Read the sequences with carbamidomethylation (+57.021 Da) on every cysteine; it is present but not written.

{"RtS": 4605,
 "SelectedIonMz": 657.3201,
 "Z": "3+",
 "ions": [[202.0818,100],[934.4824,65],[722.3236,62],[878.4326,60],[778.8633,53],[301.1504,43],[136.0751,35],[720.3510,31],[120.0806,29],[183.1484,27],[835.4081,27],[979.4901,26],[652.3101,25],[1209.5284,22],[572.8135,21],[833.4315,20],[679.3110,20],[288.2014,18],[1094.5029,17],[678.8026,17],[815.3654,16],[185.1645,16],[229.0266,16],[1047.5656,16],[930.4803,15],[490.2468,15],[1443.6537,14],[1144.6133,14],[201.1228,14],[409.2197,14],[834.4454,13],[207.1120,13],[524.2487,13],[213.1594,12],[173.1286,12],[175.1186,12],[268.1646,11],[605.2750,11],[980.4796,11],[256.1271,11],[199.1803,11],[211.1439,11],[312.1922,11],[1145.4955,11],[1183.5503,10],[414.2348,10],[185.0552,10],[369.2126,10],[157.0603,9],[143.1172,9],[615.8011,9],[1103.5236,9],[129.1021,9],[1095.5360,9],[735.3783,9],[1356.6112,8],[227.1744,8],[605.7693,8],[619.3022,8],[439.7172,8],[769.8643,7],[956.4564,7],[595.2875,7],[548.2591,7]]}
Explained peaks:
202.0818,b2
722.3236,y12 2+
878.4326,y7
778.8633,y13 2+
301.1504,b3
120.0806,immonium F
835.4081,y14 2+
979.4901,y8
1209.5284,y10
1094.5029,y9
678.8026,y11 2+
185.1645,internal VL-CO
490.2468,y8 2+
1443.6537,y12
201.1228,internal LS
409.2197,y3
524.2487,y4
213.1594,internal VL
173.1286,internal LS-CO
175.1186,y1
605.2750,y10 2+
199.1803,internal LL-CO
414.2348,b4
185.0552,b2-NH3
1356.6112,y11
227.1744,internal LL
439.7172,y7 2+
769.8643,y13-H2O 2+
Candidate sequences: {"SNVLLSFDDTPEKDSFR": "99%"}
Modifications: none | Chemical formula: C86H132N22O31 | Precursor mass error: -2.2 ppm | Share of listed intensity explained: 54% | Cleavages seen: 12 of 16
Another precursor seems to contribute: GLPITITESDIR (2+), giving b3 268.1646, y2 288.2014, y5 619.3022, y6 720.3510, y7 833.4315, y8 934.4824, y9 1047.5656, y10 1144.6133

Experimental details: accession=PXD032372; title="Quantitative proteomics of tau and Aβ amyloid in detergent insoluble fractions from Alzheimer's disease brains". Material from Homo sapiens was analysed. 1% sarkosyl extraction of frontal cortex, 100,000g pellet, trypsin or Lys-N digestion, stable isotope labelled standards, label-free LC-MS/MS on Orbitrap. Conditions of this sample: material: frontal cortex; clinical group: Alzheimer's disease. Cleavage enzyme: trypsin. Mass spectrometer Orbitrap Eclipse, fragmentation HCD.